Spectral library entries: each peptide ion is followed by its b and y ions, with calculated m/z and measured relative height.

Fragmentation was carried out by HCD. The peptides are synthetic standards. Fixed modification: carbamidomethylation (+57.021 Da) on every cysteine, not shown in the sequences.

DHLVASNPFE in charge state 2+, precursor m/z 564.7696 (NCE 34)
148.060 27 y1
253.093 39 b2
268.645 1 b5++
295.129 29 y2
312.161 1 b6++
366.177 59 b3
369.182 4 b7++
392.182 46 y3
417.709 5 b8++
465.246 47 b4
506.225 2 y4
536.283 42 b5
623.315 17 b6
737.358 100 b7
834.410 3 b8

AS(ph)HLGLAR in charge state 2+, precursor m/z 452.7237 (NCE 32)
175.119 12 y1
246.156 4 y2
333.706 17 y6++
359.240 5 y3
416.262 100 y4
529.346 84 y5
666.405 3 y6

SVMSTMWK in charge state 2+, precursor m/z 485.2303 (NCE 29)
147.113 11 y1
187.108 39 b2
318.148 2 b3
333.192 23 y2
392.180 2 y6++
464.233 8 y3
565.280 10 y4
652.312 37 y5
783.353 100 y6

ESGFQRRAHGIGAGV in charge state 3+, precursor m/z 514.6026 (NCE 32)
118.086 33 y1
175.108 49 y2
246.145 2 y3
303.166 2 y4
535.268 4 b9++
563.779 13 b10++
620.321 11 b11++
648.831 53 b12++
663.363 6 y13++
684.350 54 b13++
706.879 5 y14++
712.861 100 b14++

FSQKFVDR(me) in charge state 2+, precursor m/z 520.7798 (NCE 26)
189.135 66 y1
235.108 14 b2
304.162 6 y2
363.166 13 b3
403.230 20 y3
403.730 22 y6++
447.246 65 y7++
491.261 11 b4
550.298 100 y4
638.330 11 b5
678.393 61 y5
806.452 18 y6
852.425 28 b7
893.484 4 y7

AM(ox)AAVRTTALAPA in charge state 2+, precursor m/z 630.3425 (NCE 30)
187.108 100 y2
258.145 10 y3
409.713 2 b8++
445.232 5 b9++
501.774 2 b10++
889.456 8 b9
1002.540 10 b10
1073.577 42 b11

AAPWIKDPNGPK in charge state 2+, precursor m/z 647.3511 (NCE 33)
143.081 5 b2
147.113 3 y1
240.134 5 b3
244.166 5 y2
301.187 6 y3
415.230 1 y4
426.214 5 b4
434.748 1 y8++
512.283 62 y5
527.788 15 y9++
539.298 3 b5
576.314 100 y10++
611.833 8 y11++
627.310 15 y6
755.405 37 y7
782.420 6 b7
868.489 39 y8
1054.568 13 y9
1151.621 6 y10

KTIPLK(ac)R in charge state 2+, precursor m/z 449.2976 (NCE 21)
175.119 4 y1
230.150 12 b2
278.184 4 y4++
334.726 4 y5++
343.234 22 b3
440.287 55 b4
555.361 100 y4
668.445 39 y5
723.476 1 b6
769.493 78 y6

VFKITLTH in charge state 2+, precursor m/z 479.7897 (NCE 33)
156.077 100 y1
247.144 11 b2
257.124 21 y2
356.721 19 y6++
370.208 7 y3
430.255 9 y7++
471.256 25 y4
488.323 6 b4
584.340 37 y5
712.435 32 y6
859.504 6 y7

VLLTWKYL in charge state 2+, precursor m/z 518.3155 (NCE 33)
132.102 11 y1
213.160 100 b2
295.165 10 y2
326.244 8 b3
412.239 2 y6++
423.260 52 y3
427.292 3 b4
609.340 26 y4
710.387 34 y5
823.471 43 y6
904.529 4 b7
936.555 9 y7

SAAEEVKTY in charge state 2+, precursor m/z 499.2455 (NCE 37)
159.076 100 b2
182.081 17 y1
230.114 19 b3
283.129 16 y2
359.156 5 b4
411.224 38 y3
488.199 3 b5
510.292 14 y4
639.335 11 y5
768.377 7 y6
816.410 2 b8
839.415 7 y7